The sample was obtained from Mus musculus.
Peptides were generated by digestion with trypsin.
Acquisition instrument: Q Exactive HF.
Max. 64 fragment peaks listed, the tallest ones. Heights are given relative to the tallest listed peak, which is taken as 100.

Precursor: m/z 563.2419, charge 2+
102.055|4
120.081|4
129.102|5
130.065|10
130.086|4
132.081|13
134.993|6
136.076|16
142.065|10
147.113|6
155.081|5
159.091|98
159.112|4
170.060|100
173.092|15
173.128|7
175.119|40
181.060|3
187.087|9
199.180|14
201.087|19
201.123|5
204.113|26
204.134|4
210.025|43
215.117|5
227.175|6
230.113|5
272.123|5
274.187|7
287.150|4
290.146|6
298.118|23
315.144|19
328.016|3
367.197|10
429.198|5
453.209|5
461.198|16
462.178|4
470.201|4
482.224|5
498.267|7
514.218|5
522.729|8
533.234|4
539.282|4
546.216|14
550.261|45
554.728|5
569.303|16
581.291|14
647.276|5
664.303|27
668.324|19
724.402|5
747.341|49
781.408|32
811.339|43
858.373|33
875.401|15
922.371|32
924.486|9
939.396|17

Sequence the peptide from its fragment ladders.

Neutral precursor mass: 1124.469 Da, from m/z 563.2419 at charge 2+.

y ions, from the C-terminus, starting at water plus a proton (19.018):
y1 175.119: +156.101 = R
y2 290.146: +115.027 = D
y3 453.209: +163.063 = Y
y4 550.261: +97.052 = P
y5 664.303: +114.042 = N
y6 811.339: +147.036 = M(+15.99)
y7 939.396: +128.057 = Q
Last y -> MH+ (whole peptide): 186.08 = W

b series (read from the N-terminus; start 1.007, a proton):
b2 315.144: +314.137 = perhaps Q + W (order unknown)
b3 462.178: +147.034 = M(+15.99)

With a calculated mass of 1124.471 Da, WQM[+15.9949]NPYDR is the matched peptide.

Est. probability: 99%
Marked peaks: 136.08 is imm(Y) | 159.09 is imm(W) | 175.12 is y1 | 287.15 is a2 | 290.15 is y2 | 298.12 is b2-NH3 | 315.14 is b2 | 453.21 is y3 | 461.20 is y7-H2O++ | 462.18 is b3 | 470.20 is y7++ | 533.23 is y4-NH3 | 550.26 is y4 | 554.73 is precursor-NH3++ | 647.28 is y5-NH3 | 664.30 is y5 | 747.34 is y6-CH4SO | 811.34 is y6 | 875.40 is y7-CH4SO | 922.37 is y7-NH3 | 939.40 is y7